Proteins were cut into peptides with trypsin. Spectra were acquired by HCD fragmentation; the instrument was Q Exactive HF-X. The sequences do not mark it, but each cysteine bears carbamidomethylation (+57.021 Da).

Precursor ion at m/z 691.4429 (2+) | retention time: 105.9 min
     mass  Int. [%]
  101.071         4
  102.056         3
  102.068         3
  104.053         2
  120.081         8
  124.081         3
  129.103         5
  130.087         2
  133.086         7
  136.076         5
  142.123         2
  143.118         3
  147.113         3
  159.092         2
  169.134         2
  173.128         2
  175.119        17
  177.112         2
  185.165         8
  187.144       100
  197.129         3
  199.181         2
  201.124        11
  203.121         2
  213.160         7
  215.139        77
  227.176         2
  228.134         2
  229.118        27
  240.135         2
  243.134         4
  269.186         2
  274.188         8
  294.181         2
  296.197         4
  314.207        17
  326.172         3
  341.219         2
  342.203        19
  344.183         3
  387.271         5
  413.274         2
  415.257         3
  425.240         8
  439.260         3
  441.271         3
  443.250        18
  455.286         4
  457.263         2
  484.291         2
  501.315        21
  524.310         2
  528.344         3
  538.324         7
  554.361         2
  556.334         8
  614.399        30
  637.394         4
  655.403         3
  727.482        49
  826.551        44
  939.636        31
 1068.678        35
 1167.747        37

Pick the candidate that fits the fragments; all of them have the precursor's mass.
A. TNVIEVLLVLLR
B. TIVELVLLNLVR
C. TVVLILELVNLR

B, TIVELVLLNLVR.

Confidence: 99%
Fragment matches:
| m/z | ion |
|---|---|
| 187.144 | a2+ |
| 215.139 | b2+ |
| 727.482 | y6+ |
| 826.551 | y7+ |
| 1167.747 | y10+ |
| 1068.678 | y9+ |
| 939.636 | y8+ |
| 614.399 | y5+ |
| 229.118 | VE internal |
| 501.315 | y4+ |
| 342.203 | IVE internal |
| 443.250 | b4+ |
| 314.207 | b3+ |
| 175.119 | y1+ |
| 201.124 | VE-CO internal |
| 425.240 | b4-H2O+ |
| 556.334 | b5+ |
| 274.188 | y2+ |
| 185.165 | IV-CO internal |
| 538.324 | b5-H2O+ |
| 213.160 | IV internal |
| 387.271 | y3+ |
| 637.394 | b6-H2O+ |
| 296.197 | b3-H2O+ |
| 243.134 | EL internal |
| 455.286 | IVEL internal |
| 441.271 | VELV internal |
| 655.403 | b6+ |
| 197.129 | b2-H2O+ |
| 415.257 | a4+ |
| 102.056 | imm(E) |
| 341.219 | LLN internal |
| 484.291 | y4-NH3+ |
| 227.176 | LL internal |
| 228.134 | LN internal |
| 199.181 | LL-CO internal |